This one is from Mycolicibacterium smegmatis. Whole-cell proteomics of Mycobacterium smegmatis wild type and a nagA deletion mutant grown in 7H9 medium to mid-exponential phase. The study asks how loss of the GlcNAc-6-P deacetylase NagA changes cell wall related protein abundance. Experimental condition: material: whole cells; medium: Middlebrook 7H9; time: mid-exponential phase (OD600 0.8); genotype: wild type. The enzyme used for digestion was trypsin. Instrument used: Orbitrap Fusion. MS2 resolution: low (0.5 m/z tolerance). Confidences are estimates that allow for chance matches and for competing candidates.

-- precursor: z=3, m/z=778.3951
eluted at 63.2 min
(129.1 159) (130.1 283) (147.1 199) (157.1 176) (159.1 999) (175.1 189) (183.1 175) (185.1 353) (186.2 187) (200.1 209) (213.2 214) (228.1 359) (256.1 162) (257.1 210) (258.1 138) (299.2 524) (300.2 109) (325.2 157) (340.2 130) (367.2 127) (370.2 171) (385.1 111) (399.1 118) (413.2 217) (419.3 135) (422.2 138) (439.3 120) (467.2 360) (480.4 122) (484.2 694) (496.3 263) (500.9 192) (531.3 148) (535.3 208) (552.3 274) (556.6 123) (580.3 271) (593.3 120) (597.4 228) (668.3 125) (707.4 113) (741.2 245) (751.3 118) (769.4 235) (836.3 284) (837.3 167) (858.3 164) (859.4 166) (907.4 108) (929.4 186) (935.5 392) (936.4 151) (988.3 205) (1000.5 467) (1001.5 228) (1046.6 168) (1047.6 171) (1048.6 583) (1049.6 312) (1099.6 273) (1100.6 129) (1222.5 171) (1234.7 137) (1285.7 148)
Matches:
  ALAAEHGADVLWVAC(+57.02)THGDVIK: secure
Chemical formula: C103H161N29O31S; Calculated mass: 2332.1634 Da; Precursor mass error: +0.0 ppm; Share of listed intensity explained: 56%; Cleavages seen: 14 of 21; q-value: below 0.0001; Species: Mycolicibacterium smegmatis; Neutral mass: 2332.163 Da; Residues the ladder does not order: A1-L2, A4-H6, G7-D9, G18-D19, V20-I21
Identified fragments: y1-H2O 129.1 | y1-NH3 130.1 | y1 147.1 | a2 157.1 | immonium W 159.1 | b2 185.1 | a3 228.1 | b3 256.1 | a4 299.2 | y12+++ 467.2 | y9++ 500.9 | y5 531.3 | b6 593.3 | y6 668.3 | y7 769.4 | b9 836.3 | b9 isotope 837.3 | a10 907.4 | y8 929.4 | b10 935.5 | b10 isotope 936.4 | b19++ 988.3 | y9 1000.5 | y9 isotope 1001.5 | b11 1048.6 | b11 isotope 1049.6 | y10 1099.6 | y10 isotope 1100.6 | b12 1234.7 | y11 1285.7